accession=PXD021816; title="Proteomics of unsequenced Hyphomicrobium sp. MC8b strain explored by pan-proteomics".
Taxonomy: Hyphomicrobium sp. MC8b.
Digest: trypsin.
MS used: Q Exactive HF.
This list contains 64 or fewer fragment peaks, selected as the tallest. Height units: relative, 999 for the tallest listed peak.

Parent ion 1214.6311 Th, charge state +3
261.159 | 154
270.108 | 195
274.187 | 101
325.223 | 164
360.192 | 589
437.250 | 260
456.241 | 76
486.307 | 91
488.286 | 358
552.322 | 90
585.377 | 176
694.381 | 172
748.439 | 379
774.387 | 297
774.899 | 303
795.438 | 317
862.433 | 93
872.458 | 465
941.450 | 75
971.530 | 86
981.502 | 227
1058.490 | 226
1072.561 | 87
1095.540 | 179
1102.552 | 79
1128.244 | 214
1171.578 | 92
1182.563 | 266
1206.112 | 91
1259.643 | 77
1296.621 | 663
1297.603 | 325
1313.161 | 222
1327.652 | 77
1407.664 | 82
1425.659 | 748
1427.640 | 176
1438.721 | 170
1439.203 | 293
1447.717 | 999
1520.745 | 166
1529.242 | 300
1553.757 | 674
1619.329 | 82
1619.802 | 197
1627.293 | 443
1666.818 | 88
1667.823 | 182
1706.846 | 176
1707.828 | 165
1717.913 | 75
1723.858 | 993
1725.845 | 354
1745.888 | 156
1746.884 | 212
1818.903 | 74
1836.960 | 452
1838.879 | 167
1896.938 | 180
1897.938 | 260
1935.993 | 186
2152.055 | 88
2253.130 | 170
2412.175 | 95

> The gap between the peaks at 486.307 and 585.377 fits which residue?
Gap: 99.070 | Match: valine (V) | Residue mass: 99.068

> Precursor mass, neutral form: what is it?
3640.871 Da, found by subtracting 1.00728 from the m/z and multiplying the difference by 3.

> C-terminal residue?
R, that is, arginine.

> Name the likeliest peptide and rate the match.
* FLKPVYPGDTLASTSEVIGLKENSNGETGTVYVR | high, 99%

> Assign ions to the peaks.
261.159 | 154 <b2>
270.108 | 195 <int PGD>
274.187 | 101 <y2>
325.223 | 164 <int KPV>
360.192 | 589 <int PVY>
437.250 | 260 <y3>
456.241 | 76 <n/a>
486.307 | 91 <b4>
488.286 | 358 <int KPVY>
552.322 | 90 <n/a>
585.377 | 176 <b5>
694.381 | 172 <y6>
748.439 | 379 <b6>
774.387 | 297 <n/a>
774.899 | 303 <n/a>
795.438 | 317 <y7>
862.433 | 93 <y16 2+>
872.458 | 465 <n/a>
941.450 | 75 <n/a>
971.530 | 86 <n/a>
981.502 | 227 <y9>
1058.490 | 226 <n/a>
1072.561 | 87 <n/a>
1095.540 | 179 <y10>
1102.552 | 79 <n/a>
1128.244 | 214 <n/a>
1171.578 | 92 <n/a>
1182.563 | 266 <y11>
1206.112 | 91 <y23 2+>
1259.643 | 77 <n/a>
1296.621 | 663 <y12>
1297.603 | 325 <n/a>
1313.161 | 222 <y25 2+>
1327.652 | 77 <n/a>
1407.664 | 82 <y13-H2O>
1425.659 | 748 <y13>
1427.640 | 176 <n/a>
1438.721 | 170 <y28-H2O 2+>
1439.203 | 293 <y28-NH3 2+>
1447.717 | 999 <y28 2+>
1520.745 | 166 <y29-NH3 2+>
1529.242 | 300 <y29 2+>
1553.757 | 674 <y14>
1619.329 | 82 <n/a>
1619.802 | 197 <n/a>
1627.293 | 443 <y31 2+>
1666.818 | 88 <y15>
1667.823 | 182 <n/a>
1706.846 | 176 <b16>
1707.828 | 165 <n/a>
1717.913 | 75 <n/a>
1723.858 | 993 <y16>
1725.845 | 354 <b33-NH3 2+>
1745.888 | 156 <n/a>
1746.884 | 212 <n/a>
1818.903 | 74 <y17-H2O>
1836.960 | 452 <y17>
1838.879 | 167 <n/a>
1896.938 | 180 <n/a>
1897.938 | 260 <n/a>
1935.993 | 186 <y18>
2152.055 | 88 <y20>
2253.130 | 170 <y21>
2412.175 | 95 <n/a>

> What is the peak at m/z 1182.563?
The signal at m/z 1182.563 corresponds to y11, namely the last 11 residues (SNGETGTVYVR), charge 1+.

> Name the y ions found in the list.
y2, y3, y6, y7, y9, y10, y11, y12, y13, y14, y15, y16, y17, y18, y20, y21, y23, y25, y28, y29 and y31.

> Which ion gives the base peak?
Ion: y28 2+. m/z: 1447.717. Corresponds to the last 28 residues (PGDTLASTSEVIGLKENSNGETGTVYVR), charge 2+.

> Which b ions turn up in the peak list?
b2, b4, b5, b6 and b16.